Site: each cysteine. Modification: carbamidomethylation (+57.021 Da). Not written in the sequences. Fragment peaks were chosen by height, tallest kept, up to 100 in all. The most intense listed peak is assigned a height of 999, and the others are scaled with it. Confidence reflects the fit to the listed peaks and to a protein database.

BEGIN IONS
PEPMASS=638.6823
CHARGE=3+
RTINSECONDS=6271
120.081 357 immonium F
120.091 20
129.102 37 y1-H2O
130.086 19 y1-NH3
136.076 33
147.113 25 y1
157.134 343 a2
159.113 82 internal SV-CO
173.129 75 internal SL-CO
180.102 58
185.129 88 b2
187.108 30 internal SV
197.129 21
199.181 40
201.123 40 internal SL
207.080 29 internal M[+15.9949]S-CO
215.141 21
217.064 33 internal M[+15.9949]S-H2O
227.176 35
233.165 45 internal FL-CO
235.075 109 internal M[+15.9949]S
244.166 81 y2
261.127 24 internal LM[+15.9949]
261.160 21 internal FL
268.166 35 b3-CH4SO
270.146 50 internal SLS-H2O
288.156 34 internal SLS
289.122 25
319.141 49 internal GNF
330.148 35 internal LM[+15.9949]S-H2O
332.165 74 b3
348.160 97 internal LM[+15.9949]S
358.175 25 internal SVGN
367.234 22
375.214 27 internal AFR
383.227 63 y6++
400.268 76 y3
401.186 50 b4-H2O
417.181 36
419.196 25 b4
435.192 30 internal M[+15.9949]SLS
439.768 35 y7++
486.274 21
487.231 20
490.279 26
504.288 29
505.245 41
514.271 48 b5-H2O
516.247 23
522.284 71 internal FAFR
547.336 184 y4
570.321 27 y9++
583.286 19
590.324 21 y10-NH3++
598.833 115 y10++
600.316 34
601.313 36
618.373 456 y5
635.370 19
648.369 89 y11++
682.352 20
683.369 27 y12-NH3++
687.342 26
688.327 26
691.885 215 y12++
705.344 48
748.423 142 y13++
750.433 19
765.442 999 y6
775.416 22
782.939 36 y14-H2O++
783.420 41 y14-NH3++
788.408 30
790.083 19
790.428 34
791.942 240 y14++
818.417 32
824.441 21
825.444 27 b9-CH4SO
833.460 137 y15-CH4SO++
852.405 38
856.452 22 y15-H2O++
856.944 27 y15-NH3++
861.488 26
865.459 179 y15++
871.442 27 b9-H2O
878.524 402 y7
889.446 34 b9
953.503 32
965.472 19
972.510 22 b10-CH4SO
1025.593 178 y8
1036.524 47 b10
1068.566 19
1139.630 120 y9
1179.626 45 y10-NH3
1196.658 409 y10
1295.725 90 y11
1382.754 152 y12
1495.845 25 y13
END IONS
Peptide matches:
1. ALM[+15.9949]SLSVGNFLFAFRPK, 0.99
PTMs: oxidation on M3 | Chemical formula: C90H140N22O22S | Bonds covered: 15 of 16 | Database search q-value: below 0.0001 | Source protein: Vacuolar protein sorting-associated protein 13 VPS13 adaptor binding domain-containing protein (KIW84_042736, A0A9D4XGB1) | Residues: 2012-2028

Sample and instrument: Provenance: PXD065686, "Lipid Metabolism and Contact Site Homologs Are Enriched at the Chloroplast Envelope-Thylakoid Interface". In terms of species, the sample is from Lathyrus oleraceus. Conditions of this sample: material: chloroplast membrane fraction; extract: sucrose gradient membrane fraction, in-gel tryptic digest. Digested with trypsin. Tandem mass spectra were obtained on Orbitrap Eclipse.